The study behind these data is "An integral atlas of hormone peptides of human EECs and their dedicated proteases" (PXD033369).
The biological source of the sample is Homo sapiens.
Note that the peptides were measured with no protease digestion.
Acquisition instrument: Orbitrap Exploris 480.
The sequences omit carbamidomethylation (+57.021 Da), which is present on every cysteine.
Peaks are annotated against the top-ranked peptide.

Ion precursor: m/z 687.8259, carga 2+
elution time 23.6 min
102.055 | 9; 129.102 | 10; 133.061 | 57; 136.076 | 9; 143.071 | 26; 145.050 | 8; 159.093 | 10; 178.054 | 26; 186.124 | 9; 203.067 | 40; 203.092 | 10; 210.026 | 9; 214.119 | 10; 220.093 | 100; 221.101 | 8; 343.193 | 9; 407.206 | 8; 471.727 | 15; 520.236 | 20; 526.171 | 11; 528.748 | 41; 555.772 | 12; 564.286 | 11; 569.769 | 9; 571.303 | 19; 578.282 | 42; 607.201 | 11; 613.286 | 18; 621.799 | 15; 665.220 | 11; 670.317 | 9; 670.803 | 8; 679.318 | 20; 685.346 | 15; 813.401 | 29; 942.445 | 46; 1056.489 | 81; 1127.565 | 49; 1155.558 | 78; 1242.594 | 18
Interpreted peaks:
ion	m/z
y1 +N	133.061
y2 +S	220.093
b2 +WR	343.193
b4 +VE	571.303
b5 +N	685.346
b6 +Q	813.401
b6^2+	407.206
b7 +E	942.445
b7^2+	471.727
b8 +N	1056.489
b8^2+	528.748
b9 +V	1155.558
b9^2+	578.282
b10 +S	1242.594
b10^2+	621.799
y2-17	203.067
b8-17^2+	520.236
b9-17^2+	569.769
b10-17^2+	613.286
a9	1127.565
precursor-17^2+	679.318
internal-NV-28	186.124
internal-NV	214.119
immonium E	102.055
immonium W	159.093
Match: WRVENQENVSN
P(correct): 99%
Competing matches: none found
Modified residues: none
Formula: C57H87N19O21
Calculated mass: 1373.6324 Da
Precursor error: +3.5 ppm
Share of listed intensity explained: 81%
Cleavages seen: 8 of 10
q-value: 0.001
Protein match: Adenylyl cyclase-associated protein 1 (CAP1, Q01518)
Organism: Homo sapiens
Order taken from the database: W1-R2, V3-E4